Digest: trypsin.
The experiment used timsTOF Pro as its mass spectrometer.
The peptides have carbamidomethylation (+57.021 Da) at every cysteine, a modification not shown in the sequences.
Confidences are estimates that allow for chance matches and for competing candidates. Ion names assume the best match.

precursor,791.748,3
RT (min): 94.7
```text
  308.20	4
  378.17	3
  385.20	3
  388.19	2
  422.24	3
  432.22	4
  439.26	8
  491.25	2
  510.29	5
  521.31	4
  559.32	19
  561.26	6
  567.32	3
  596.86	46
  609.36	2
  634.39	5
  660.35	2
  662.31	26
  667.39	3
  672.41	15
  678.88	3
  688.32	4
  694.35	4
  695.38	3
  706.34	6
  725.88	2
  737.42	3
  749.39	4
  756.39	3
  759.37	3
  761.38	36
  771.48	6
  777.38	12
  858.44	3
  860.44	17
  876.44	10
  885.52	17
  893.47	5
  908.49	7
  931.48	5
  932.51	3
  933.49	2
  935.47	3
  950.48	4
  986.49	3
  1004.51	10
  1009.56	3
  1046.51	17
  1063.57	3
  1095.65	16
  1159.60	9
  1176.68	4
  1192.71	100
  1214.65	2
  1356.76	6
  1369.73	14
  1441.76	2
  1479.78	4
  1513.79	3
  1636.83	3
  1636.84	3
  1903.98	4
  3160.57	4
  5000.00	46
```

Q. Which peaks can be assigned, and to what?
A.
| m/z | ion |
|---|---|
| 432.22 | y4 |
| 561.26 | y5 |
| 662.31 | y6 |
| 761.38 | y7 |
| 860.44 | y8 |
| 931.48 | y9 |
| 1046.51 | y10 |
| 1159.60 | y11 |
| 1369.73 | y13 |
| 749.39 | y14++ |
| 378.17 | b3 |
| 491.25 | b4 |
| 706.34 | b6 |
| 777.38 | b7 |
| 876.44 | b8 |
| 1004.51 | b9 |
| 1214.65 | b11 |
| 1513.79 | b14 |
| 1479.78 | y14-H2O |
| 933.49 | y18-NH3++ |
| 688.32 | b6-H2O |
| 759.37 | b7-H2O |
| 858.44 | b8-H2O |
| 986.49 | b9-H2O |
| 439.26 | internal-PLLD |
| 510.29 | internal-PLLDA |
| 609.36 | internal-PLLDAV |

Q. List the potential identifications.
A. FTELSQAVQPLLDAVVTEDAAR
Assignment confidence: 99%
Lower-ranked matches: none found